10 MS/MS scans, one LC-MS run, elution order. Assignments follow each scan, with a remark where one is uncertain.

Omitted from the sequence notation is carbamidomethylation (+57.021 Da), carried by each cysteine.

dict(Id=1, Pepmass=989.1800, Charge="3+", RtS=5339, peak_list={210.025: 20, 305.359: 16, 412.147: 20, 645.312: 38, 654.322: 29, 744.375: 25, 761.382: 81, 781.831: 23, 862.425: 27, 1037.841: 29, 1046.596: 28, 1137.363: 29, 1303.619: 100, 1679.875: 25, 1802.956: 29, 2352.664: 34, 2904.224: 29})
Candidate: ALADHHVYLEGTLLKPNMVTPGQSSASK with an M+1 precursor 60%; else other 40%
Interpreted peaks:
- b6+, 645.312
- b12++, 654.322
- b7+, 744.375
- y8+, 761.382
- y9+, 862.425
- y13+, 1303.619

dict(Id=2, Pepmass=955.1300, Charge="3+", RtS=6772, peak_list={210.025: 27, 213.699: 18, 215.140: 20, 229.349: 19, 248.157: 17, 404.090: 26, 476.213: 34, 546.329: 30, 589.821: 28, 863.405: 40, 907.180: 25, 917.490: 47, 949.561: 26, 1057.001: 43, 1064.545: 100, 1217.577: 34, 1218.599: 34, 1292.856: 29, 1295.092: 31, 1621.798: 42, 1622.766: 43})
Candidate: FKPTYNPYTEPSMEIFAYHQGLTK with an M+1 precursor 50%; else FKPTYN[+0.9840]PYTEPSMEIFAYHQGLTK 10%; else other 40%
Either deamidation, or the instrument picked a heavier isotope.
Interpreted peaks (first sequence):
- y2+, 248.157
- int PTYN, 476.213
- y5+, 546.329
- y8+, 917.490
- y9+, 1064.545
- y14+, 1621.798

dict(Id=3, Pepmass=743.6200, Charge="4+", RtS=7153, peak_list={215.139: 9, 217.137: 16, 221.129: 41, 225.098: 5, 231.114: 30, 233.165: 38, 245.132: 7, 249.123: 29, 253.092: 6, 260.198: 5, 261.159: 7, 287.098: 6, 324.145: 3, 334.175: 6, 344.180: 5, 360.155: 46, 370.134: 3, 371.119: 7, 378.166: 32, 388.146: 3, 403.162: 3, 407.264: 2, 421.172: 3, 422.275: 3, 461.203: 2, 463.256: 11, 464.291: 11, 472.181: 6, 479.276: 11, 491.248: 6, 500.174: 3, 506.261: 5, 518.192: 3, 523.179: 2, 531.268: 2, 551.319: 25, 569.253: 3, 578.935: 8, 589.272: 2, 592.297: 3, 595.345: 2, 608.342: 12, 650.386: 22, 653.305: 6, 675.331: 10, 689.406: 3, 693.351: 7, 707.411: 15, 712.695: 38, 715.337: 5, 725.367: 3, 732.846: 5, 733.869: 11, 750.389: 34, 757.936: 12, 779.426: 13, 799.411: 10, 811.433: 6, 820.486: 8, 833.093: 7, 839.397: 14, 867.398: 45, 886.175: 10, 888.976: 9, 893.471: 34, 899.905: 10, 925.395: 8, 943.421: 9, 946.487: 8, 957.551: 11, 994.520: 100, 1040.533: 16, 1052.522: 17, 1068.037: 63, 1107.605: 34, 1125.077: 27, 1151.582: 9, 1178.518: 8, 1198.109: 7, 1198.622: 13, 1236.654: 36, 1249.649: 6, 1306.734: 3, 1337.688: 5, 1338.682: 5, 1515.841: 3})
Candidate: STNGDTFLGGEDFDHALVHHLVGEFKK with an M+1 precursor 75%; else STN[+0.9840]GDTFLGGEDFDHALVHHLVGEFKK 25%
Either deamidation, or the instrument picked a heavier isotope.
Interpreted peaks (first sequence):
- int NGD, 287.098
- b4+, 360.155
- int TNGD, 388.146
- int GDTF, 421.172
- y3+, 422.275
- y8++, 479.276
- y4+, 551.319
- y5+, 608.342
- y12++, 689.406
- y18+++, 693.351
- y6+, 707.411
- y13++, 757.936
- y7+, 820.486
- y15++, 888.976
- y16++, 946.487
- y8+, 957.551
- y19++, 1068.037
- y21++, 1198.109

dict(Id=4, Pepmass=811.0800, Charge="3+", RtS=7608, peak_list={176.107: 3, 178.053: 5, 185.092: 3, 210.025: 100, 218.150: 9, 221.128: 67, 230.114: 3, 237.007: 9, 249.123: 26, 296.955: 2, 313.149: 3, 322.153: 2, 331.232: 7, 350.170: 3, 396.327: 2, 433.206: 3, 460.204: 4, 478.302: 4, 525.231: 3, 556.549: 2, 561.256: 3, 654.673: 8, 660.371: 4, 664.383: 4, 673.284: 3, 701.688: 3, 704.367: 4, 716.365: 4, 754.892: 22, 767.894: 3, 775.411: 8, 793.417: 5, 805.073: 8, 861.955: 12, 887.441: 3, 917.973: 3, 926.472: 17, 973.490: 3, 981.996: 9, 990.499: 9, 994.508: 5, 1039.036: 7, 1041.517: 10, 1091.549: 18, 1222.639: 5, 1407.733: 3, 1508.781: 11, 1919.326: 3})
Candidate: TFTTQETITNAETAKEWFLAK with an M+1 precursor 99%
Formula: C110H168N26O36; Calculated mass: 2429.2115 Da; Residues the ladder does not order: T1-F2, T7-I8, N10-A11, E12-K15, A20-K21
Interpreted peaks:
- y2+, 218.150
- a2+, 221.128
- int TQ, 230.114
- b2+, 249.123
- y3+, 331.232
- b3+, 350.170
- b4-H2O+, 433.206
- int TTQE, 460.204
- y4+, 478.302
- b5-H2O+, 561.256
- y5+, 664.383
- y12++, 704.367
- y13++, 754.892
- y6-H2O+, 775.411
- y6+, 793.417
- prec-NH3+++, 805.073
- y15++, 861.955
- y16-NH3++, 917.973
- y16++, 926.472
- y17-NH3++, 981.996
- y17++, 990.499
- y19++, 1091.549
- y10+, 1222.639
- y12+, 1407.733
- y13+, 1508.781

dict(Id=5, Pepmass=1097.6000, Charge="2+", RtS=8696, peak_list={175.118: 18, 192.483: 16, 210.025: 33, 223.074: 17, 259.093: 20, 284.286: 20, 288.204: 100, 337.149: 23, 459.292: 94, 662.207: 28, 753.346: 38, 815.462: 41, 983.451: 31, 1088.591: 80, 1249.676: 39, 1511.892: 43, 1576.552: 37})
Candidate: VGATESHATQLALVLLEGDIR with an M+1 precursor 90%
Formula: C95H161N27O32; Calculated mass: 2192.1801 Da; Residues the ladder does not order: V1-H7, T9-V14, L15-D19
Interpreted peaks:
- y1+, 175.118
- y2+, 288.204
- b8+, 753.346
- y7+, 815.462
- prec-NH3++, 1088.591
- y14+, 1511.892

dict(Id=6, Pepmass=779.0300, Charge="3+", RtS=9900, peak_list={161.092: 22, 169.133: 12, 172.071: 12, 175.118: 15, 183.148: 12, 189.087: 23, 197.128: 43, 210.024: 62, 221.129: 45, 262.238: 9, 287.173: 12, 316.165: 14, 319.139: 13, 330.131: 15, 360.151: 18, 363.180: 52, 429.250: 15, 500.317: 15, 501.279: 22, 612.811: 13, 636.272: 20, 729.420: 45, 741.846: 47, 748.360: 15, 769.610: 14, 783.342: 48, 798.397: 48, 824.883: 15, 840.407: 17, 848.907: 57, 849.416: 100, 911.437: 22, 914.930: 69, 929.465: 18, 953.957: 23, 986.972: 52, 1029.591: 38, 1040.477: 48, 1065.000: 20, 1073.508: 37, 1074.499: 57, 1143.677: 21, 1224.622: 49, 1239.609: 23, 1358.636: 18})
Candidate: STGNFMTLEEAIEKFSADGMR with an M+1 precursor 98%
Formula: C99H156N26O35S2; Calculated mass: 2333.0668 Da; Residues the ladder does not order: S1-T2, G3-N4, F5-M6, A11-I12, S16-D18, G19-M20
Interpreted peaks:
- a2+, 161.092
- int GN, 172.071
- y1+, 175.118
- b2+, 189.087
- int GNF, 319.139
- int EEA, 330.131
- b4+, 360.151
- y3+, 363.180
- y11++, 612.811
- y6+, 636.272
- y13++, 741.846
- y7+, 783.342
- y14++, 798.397
- y15-NH3++, 840.407
- y15++, 848.907
- y15++ 13C, 849.416
- y8+, 911.437
- y9+, 1040.477
- y19-NH3++, 1065.000
- y19++, 1073.508
- y11+, 1224.622

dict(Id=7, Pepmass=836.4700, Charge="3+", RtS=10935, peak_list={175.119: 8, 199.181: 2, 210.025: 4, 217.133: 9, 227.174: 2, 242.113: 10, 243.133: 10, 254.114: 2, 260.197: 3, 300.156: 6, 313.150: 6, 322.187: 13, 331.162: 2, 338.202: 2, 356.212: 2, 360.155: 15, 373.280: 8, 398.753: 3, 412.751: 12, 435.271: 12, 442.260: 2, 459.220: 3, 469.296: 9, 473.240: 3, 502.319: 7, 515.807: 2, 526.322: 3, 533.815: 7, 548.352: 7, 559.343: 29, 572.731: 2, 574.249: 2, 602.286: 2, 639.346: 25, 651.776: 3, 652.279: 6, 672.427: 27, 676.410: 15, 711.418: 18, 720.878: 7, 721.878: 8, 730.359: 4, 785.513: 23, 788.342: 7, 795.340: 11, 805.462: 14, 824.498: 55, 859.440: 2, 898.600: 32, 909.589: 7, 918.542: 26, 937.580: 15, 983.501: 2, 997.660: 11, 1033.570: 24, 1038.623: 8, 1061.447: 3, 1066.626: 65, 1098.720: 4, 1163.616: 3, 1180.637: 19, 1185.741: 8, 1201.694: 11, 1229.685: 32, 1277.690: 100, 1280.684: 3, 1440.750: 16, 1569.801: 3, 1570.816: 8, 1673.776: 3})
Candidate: VRVPTTGIIEYPFDLEQIIFR with an M+1 precursor 99%
Formula: C118H184N28O32; Calculated mass: 2505.3631 Da; Residues the ladder does not order: V1-G7
Interpreted peaks:
- y1+, 175.119
- int II-CO, 199.181
- int II, 227.174
- int IE, 243.133
- int PTT, 300.156
- y2+, 322.187
- b7++, 356.212
- int PFD, 360.155
- b8++, 412.751
- y3+, 435.271
- b9++, 469.296
- int PFDL, 473.240
- b10++, 533.815
- y4+, 548.352
- int PFDLE, 602.286
- y10++, 639.346
- y5+, 676.410
- b7+, 711.418
- y11++, 720.878
- y6+, 805.462
- b8+, 824.498
- a9+, 909.589
- y7+, 918.542
- b9+, 937.580
- y8+, 1033.570
- b10+, 1066.626
- y9-NH3+, 1163.616
- y9+, 1180.637
- a11+, 1201.694
- b11+, 1229.685
- y10+, 1277.690
- y11+, 1440.750
- y12+, 1569.801
- b14-H2O+, 1570.816

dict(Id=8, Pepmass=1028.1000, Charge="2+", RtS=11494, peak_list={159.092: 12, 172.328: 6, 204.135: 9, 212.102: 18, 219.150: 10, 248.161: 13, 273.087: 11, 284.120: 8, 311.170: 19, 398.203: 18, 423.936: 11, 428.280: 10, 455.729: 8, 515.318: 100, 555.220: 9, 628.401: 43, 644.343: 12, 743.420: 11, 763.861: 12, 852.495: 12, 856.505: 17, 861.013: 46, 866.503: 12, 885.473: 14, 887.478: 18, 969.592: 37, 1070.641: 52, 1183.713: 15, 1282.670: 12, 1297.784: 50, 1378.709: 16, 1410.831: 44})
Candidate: VFSPNVLNLTLIDLPGLTK with an M+1 precursor 99%
Formula: C96H160N22O27; Calculated mass: 2053.1823 Da; Residues the ladder does not order: V1-S3, P4-V6, P15-L17, T18-K19
Interpreted peaks:
- int PN, 212.102
- a2+, 219.150
- y2+, 248.161
- int PNV, 311.170
- int SPNV, 398.203
- y5+, 515.318
- y6+, 628.401
- b6+, 644.343
- y7+, 743.420
- y16-NH3++, 852.495
- y8+, 856.505
- y16++, 861.013
- y9+, 969.592
- y10+, 1070.641
- y11+, 1183.713
- y12+, 1297.784
- y13+, 1410.831

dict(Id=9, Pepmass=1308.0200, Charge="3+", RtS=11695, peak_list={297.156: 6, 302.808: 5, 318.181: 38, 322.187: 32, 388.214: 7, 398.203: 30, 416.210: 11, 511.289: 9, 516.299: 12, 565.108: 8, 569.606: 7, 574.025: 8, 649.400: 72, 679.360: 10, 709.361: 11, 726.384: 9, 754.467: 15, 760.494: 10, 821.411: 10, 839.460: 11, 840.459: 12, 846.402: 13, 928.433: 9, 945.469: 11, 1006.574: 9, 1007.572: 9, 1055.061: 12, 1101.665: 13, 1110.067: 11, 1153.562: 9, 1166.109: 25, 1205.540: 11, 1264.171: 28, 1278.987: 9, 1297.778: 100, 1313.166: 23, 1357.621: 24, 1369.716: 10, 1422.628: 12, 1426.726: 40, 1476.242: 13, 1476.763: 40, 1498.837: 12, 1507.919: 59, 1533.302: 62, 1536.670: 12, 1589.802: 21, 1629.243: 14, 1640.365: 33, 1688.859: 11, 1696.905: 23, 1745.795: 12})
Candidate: LSNTLNTLLVDLGLDDDEGTN[+0.9840]AEPIPVQNVTASILKK 75%; else other 25%
Interpreted peaks:
- b3-H2O+, 297.156
- b4-H2O+, 398.203
- b4+, 416.210
- b5-H2O+, 511.289
- y12++, 649.400
- b7-H2O+, 726.384
- y14++, 754.467
- y7+, 760.494
- b8-H2O+, 839.460
- b8-NH3+, 840.459
- y10+, 1101.665
- y12+, 1297.778
- y25++, 1313.166
- y26++, 1369.716
- y28++, 1476.763
- y14+, 1507.919
- y29++, 1533.302
- y31++, 1640.365
- y32-NH3++, 1688.859

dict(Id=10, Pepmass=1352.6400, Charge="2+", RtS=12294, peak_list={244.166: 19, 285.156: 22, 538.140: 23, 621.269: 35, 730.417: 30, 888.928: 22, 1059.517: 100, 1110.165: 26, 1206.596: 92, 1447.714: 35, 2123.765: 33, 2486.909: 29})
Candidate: LVDGCYSFWQGAIFPLLDGEMER with an M+1 precursor 60%; else other 40%
Interpreted peaks:
- y5+, 621.269
- y9+, 1059.517
- y10+, 1206.596
- y13+, 1447.714

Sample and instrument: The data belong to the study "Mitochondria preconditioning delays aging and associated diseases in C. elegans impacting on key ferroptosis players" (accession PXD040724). The sample was taken from Caenorhabditis elegans. The sample: material: whole worms; extract: tryptic digest of worm lysate. Enzymatic digestion was performed using trypsin. The instrument in this experiment was Q Exactive.